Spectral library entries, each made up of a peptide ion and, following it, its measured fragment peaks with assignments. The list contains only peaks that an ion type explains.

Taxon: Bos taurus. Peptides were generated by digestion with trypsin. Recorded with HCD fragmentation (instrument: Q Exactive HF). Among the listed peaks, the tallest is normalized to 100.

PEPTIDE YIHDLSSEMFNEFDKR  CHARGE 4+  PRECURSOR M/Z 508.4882
303.214 100% y2
529.240 40% b4
175.119 38% y1
249.160 30% a2
366.178 29% int IHD
565.309 27% y4
543.755 22% y8(2+)
694.350 21% y5
808.390 21% y6
955.456 18% y7
642.321 17% b5
478.234 17% y7(2+)
414.214 12% b3
Match probability: 99%

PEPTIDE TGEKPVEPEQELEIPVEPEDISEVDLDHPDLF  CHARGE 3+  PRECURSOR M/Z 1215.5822
1579.788 100% b14
1740.800 93% y15
326.171 92% int PVE
2065.938 81% y18
741.379 79% b7
197.128 51% int PV
1466.703 46% b13
1286.592 36% y11
733.858 34% b13(2+)
169.134 34% int PV-CO
726.332 34% int PEQELE
1033.483 30% y18(2+)
971.447 26% y8
612.337 21% b6
1224.578 18% b11
1869.862 18% y16
612.792 17% b11(2+)
355.162 17% int PEQ
491.249 16% y4
1070.518 16% y9
1399.675 16% y12
1904.969 16% b17
484.203 16% int EPEQ
1095.526 16% b10
628.314 15% y5
669.329 15% b12(2+)
597.291 15% int PEQEL
243.136 15% int EL
870.899 14% y15(2+)
454.267 14% int EKPV
342.131 14% int PED
667.295 14% int PVEPED
856.418 13% y7
455.215 13% int VEPE
967.467 11% b9
227.104 11% int EP
743.341 10% y6
1199.553 10% y10
1337.653 10% b12
552.268 8% int PVEPE
1514.707 7% y13
199.108 7% int EP-CO
288.119 7% b3
790.904 7% b14(2+)+i
723.372 7% b7-H2O
725.344 7% b13-NH3(2+)
1562.763 6% b14-NH3
2047.946 6% y18-H2O
215.141 6% int EL-CO
1775.902 6% b16
1851.828 6% y16-H2O
790.396 6% b14(2+)
416.216 6% b4
439.257 6% int EIPV
423.225 5% int PVEP
258.109 5% int EQ
1561.779 5% b14-H2O
1024.469 5% y18-H2O(2+)
724.859 5% b13-H2O(2+)
838.426 5% b8
Match probability: 99%

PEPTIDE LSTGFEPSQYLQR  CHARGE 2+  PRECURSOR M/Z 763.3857
891.469 100% y7
1020.514 25% y8
201.123 16% b2
173.128 11% a2
1325.626 10% y11
1224.601 9% y10
175.119 9% y1
579.329 9% y4
1167.574 9% y9
284.162 8% b3-H2O
416.264 8% y3
303.178 7% y2
183.112 7% b2-H2O
1002.504 6% y8-H2O
794.407 5% y6
341.183 5% b4-H2O
446.233 5% y7(2+)
635.298 5% b6
Match probability: 99%